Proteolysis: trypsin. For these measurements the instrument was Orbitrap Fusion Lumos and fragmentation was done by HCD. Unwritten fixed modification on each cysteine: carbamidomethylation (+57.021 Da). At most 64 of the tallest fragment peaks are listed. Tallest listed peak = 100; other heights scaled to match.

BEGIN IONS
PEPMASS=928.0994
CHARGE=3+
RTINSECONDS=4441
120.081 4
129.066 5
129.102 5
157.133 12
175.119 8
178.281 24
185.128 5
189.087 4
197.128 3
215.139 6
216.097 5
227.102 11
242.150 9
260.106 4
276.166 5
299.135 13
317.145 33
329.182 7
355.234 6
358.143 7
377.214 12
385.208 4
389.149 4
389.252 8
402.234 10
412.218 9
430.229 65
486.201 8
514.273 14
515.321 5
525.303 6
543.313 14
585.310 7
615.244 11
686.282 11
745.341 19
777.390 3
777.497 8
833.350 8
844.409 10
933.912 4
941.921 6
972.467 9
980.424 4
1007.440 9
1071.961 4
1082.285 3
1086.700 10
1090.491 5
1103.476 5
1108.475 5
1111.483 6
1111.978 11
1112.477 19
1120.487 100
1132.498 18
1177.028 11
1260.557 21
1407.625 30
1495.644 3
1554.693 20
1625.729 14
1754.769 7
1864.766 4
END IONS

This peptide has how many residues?
Length: 23 residues.

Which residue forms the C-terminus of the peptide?
Arginine, R.

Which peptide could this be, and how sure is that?
TSQLIPEMQEAFFQCQVCAHTTR, confident, 99%

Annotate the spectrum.
mz,ion
120.081,Imm-F
175.119,y1
189.087,b2
216.097,int(SQ)
227.102,int(PE)
242.150,int(QL)
260.106,int(MQ)
276.166,y2
299.135,b3-H2O
317.145,b3
329.182,int(SQL)
355.234,int(QLI)
358.143,int(PEM)
377.214,y3
389.149,int(EMQ)
402.234,a4
412.218,b4-H2O
430.229,b4
486.201,int(PEMQ)
514.273,y4
515.321,a5
525.303,b5-H2O
543.313,b5
585.310,y5
615.244,int(PEMQE)
686.282,int(PEMQEA)
745.341,y6
844.409,y7
941.921,y15++
972.467,y8
1007.440,y16++
1071.961,y17++
1111.483,y18-H2O++
1111.978,y18-NH3++
1112.477,y18-NH3++ isotope
1120.487,y18++
1132.498,y9
1177.028,y19++
1260.557,y10
1407.625,y11
1554.693,y12
1625.729,y13
1754.769,y14

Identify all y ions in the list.
y1, y2, y3, y4, y5, y6, y7, y8, y9, y10, y11, y12, y13, y14, y15, y16, y17, y18 and y19.

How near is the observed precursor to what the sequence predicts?
The error is +3.3 ppm relative to the theoretical m/z of 928.0964.